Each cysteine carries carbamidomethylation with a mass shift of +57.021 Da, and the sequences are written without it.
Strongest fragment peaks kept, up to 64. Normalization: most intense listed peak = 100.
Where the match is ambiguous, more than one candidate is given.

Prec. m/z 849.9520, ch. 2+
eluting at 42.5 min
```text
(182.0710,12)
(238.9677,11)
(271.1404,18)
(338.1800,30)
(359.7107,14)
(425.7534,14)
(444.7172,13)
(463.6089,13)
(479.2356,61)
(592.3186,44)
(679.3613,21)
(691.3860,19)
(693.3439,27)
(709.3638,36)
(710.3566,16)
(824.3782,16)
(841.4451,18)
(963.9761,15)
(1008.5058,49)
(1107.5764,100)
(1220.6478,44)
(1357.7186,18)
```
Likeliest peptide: AAGAAHIVAIDKNEYR - very strong, 99%
Theoretical neutral mass: 1697.8849 Da
Matched intensity: 78%
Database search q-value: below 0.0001
Protein: L-threonine 3-dehydrogenase (tdh, A0ABM5LWF4)
Protein's organism: Bacillus atrophaeus
Precursor neutral mass: 1697.889 Da
Residues whose order the peaks leave open: A1-A4, A9-I10, K12-E14, Y15-R16
Assignments:
ion	m/z
y9	1107.5764
b6	479.2356
y8	1008.5058
y10	1220.6478
b7	592.3186
y5	709.3638
y2	338.1800
y11^2	679.3613
b8	691.3860
y11	1357.7186
b4	271.1404
p-NH3^2	841.4451
y6	824.3782

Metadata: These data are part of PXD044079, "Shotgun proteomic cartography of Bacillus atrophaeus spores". Derived from Bacillus atrophaeus ATCC 9372. Recorded for this sample: strain: ATCC 9372; material: spores; extract: SDS-PAGE single band, trypsin digest. The proteins had been digested by trypsin. The measurements were made on Q Exactive HF.